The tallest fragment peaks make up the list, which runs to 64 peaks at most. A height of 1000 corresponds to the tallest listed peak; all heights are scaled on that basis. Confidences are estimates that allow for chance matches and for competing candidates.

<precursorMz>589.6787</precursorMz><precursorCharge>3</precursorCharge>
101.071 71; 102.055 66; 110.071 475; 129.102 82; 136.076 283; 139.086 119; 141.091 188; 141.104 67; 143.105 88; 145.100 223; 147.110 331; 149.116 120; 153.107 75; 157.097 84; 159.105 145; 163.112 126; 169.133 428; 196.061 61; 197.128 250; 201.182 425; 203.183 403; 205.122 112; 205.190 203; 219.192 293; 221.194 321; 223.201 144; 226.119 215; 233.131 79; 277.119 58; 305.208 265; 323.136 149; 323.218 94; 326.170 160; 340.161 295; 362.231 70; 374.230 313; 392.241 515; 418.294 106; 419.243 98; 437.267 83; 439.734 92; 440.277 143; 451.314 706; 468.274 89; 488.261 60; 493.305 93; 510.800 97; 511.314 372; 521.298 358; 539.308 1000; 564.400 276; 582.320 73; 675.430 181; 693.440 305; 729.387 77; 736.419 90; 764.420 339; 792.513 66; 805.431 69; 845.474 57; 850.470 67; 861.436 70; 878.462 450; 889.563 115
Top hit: [iTRAQ8plex]-SFPQNPVELK[iTRAQ8plex] (99%)
Molecular formula: C67[13C]14H131N19[15N]2O22 | Calculated mass: 1766.0188 Da | Matched intensity: 45% | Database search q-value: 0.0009 | Precursor neutral mass: 1766.014 Da
Interpreted peaks:
101.071 71 [immonium Q]; 102.055 66 [immonium E]; 110.071 475 [unknown]; 129.102 82 [unknown]; 136.076 283 [unknown]; 139.086 119 [unknown]; 141.091 188 [unknown]; 141.104 67 [unknown]; 143.105 88 [unknown]; 145.100 223 [unknown]; 147.110 331 [unknown]; 149.116 120 [unknown]; 153.107 75 [unknown]; 157.097 84 [unknown]; 159.105 145 [unknown]; 163.112 126 [unknown]; 169.133 428 [unknown]; 196.061 61 [unknown]; 197.128 250 [unknown]; 201.182 425 [unknown]; 203.183 403 [unknown]; 205.122 112 [unknown]; 205.190 203 [unknown]; 219.192 293 [unknown]; 221.194 321 [unknown]; 223.201 144 [unknown]; 226.119 215 [unknown]; 233.131 79 [unknown]; 277.119 58 [unknown]; 305.208 265 [tag ion]; 323.136 149 [unknown]; 323.218 94 [unknown]; 326.170 160 [internal PVE]; 340.161 295 [internal PQN]; 362.231 70 [unknown]; 374.230 313 [unknown]; 392.241 515 [b1]; 418.294 106 [unknown]; 419.243 98 [unknown]; 437.267 83 [unknown]; 439.734 92 [unknown]; 440.277 143 [unknown]; 451.314 706 [y1]; 468.274 89 [unknown]; 488.261 60 [unknown]; 493.305 93 [y6-H2O 2+]; 510.800 97 [unknown]; 511.314 372 [a2]; 521.298 358 [b2-H2O]; 539.308 1000 [b2]; 564.400 276 [y2]; 582.320 73 [unknown]; 675.430 181 [y3-H2O]; 693.440 305 [y3]; 729.387 77 [unknown]; 736.419 90 [unknown]; 764.420 339 [b4]; 792.513 66 [y4]; 805.431 69 [unknown]; 845.474 57 [unknown]; 850.470 67 [a5]; 861.436 70 [b5-NH3]; 878.462 450 [b5]; 889.563 115 [y5]

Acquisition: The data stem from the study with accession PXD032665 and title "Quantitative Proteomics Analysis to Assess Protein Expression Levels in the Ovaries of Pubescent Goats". Source organism: Capra hircus. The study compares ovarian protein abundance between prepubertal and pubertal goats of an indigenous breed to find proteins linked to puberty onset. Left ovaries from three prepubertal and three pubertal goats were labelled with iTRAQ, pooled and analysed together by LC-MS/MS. Conditions of this sample: strain: Anhui white goat; material: ovary; itraq mix: prepubertal and pubertal ovaries. Protease used: trypsin. Acquired on Q Exactive HF.